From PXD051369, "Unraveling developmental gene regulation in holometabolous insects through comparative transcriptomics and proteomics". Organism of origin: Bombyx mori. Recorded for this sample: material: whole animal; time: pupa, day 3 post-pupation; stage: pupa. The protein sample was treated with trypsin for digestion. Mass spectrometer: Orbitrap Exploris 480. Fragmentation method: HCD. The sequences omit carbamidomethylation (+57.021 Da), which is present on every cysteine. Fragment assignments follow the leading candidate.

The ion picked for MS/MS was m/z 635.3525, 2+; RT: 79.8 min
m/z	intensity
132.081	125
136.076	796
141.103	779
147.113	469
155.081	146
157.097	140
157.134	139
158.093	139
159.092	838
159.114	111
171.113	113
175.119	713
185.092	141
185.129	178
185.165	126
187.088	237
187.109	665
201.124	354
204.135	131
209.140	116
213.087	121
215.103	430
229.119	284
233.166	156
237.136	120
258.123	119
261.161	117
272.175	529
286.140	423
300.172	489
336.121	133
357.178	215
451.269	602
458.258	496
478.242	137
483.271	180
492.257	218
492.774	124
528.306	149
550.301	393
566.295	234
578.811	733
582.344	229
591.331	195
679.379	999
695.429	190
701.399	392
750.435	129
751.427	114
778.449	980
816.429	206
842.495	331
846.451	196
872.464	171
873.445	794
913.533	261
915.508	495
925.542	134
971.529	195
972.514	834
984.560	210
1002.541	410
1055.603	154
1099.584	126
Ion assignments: 136.076 is immonium Y; 158.093 is y1-NH3; 171.113 is b2; 175.119 is y1; 451.269 is y3; 458.258 is y7^2; 492.257 is b5; 550.301 is y9^2; 566.295 is y4; 578.811 is y10^2; 591.331 is b6; 679.379 is y5; 778.449 is y6; 915.508 is y7; 1002.541 is y8; 1099.584 is y9
Shortlist: {"LGPSHVLDYLR": 0.99}
Theoretical neutral mass: 1268.6877 Da; Intensity explained: 37%; Backbone bonds with an ion: 9 of 10; Neutral mass: 1268.690 Da; Residues whose order the peaks leave open: Y9-L10